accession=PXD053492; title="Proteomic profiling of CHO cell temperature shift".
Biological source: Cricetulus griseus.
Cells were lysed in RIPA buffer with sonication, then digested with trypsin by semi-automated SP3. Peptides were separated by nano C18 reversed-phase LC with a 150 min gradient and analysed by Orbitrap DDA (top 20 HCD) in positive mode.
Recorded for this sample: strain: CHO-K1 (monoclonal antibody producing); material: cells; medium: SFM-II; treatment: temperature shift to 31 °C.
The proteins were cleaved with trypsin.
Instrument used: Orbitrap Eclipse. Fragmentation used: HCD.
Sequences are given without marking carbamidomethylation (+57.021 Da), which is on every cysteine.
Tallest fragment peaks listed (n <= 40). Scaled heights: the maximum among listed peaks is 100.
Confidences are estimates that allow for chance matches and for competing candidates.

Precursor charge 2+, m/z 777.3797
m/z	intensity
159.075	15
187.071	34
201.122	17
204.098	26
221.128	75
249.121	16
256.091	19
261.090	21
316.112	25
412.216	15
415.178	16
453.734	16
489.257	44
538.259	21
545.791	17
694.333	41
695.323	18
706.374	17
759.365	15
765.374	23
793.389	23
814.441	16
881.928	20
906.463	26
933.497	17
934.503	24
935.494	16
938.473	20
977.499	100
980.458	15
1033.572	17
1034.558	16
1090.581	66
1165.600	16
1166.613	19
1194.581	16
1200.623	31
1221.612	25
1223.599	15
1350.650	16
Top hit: IGEHTPSALAIMENA (prob. 99%)
Modifications: none; Chemical formula: C66H108N18O23S; Calculated monoisotopic mass: 1552.7555 Da; Mass error: -6.9 ppm; Bond coverage: 7 of 14; Protein match: Fructose-bisphosphate aldolase (Aldoa, A0A061IB69); Protein's organism: Cricetulus griseus; Observed mass: 1552.745 Da; Termini: one end was not made by the enzyme
Assignments: [(159.08, "int SA"), (187.07, "y2-NH3"), (204.10, "y2"), (261.09, "int ME"), (316.11, "y3-NH3"), (453.73, "b9²⁺"), (489.26, "b10²⁺"), (538.26, "b5"), (545.79, "b11²⁺"), (793.39, "b8"), (906.46, "b9"), (977.50, "b10"), (1090.58, "b11"), (1221.61, "b12"), (1350.65, "b13")]